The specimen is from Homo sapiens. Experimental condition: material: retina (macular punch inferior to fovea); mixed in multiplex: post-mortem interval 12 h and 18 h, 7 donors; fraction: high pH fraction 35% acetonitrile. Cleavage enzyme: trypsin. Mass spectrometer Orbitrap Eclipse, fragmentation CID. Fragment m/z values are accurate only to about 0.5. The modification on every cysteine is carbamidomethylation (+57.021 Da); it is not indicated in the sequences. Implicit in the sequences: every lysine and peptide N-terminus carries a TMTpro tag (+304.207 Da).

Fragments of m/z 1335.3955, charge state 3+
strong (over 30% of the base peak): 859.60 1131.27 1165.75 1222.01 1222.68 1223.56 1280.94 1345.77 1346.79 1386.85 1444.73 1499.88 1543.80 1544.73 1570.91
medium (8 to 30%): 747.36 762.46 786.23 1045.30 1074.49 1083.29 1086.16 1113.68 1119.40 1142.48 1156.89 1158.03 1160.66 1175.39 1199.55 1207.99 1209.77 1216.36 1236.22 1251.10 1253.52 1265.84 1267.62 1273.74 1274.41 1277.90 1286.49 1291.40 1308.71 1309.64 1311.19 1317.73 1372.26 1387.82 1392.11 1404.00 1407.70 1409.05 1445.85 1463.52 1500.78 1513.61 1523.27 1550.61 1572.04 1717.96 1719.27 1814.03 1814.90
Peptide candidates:
- SLLELGGNNAIIAFEDADLSLVVPSALFAAVGTAGQR	90%
Monoisotopic mass: 4003.1591 Da | Precursor mass error: +1.4 ppm | Matched intensity: 50% | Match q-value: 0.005 | Source protein: Alpha-aminoadipic semialdehyde dehydrogenase (ALDH7A1, P49419) | Protein positions: 293-329 | Taxon: Homo sapiens | Residues whose order the peaks leave open: S1-E4, L5-A10, E15-D18, S20-L21, P24-R37
Fragment assignments: 1280.94 b22++; 1444.73 y15; 1345.77 y14; 1131.27 b19++; 1346.79 y14 isotope; 1570.91 b13; 1543.80 y16; 1165.75 b20-H2O++; 1544.73 y16 isotope; 1386.85 b11; 1499.88 b12; 859.60 b14++; 1814.03 b34-H2O++; 1273.74 b10; 1074.49 b18++; 1445.85 y15 isotope; 1309.64 y26++; 1500.78 b12 isotope; 1572.04 b13 isotope; 1717.96 b14; 747.36 b4; 1387.82 b11 isotope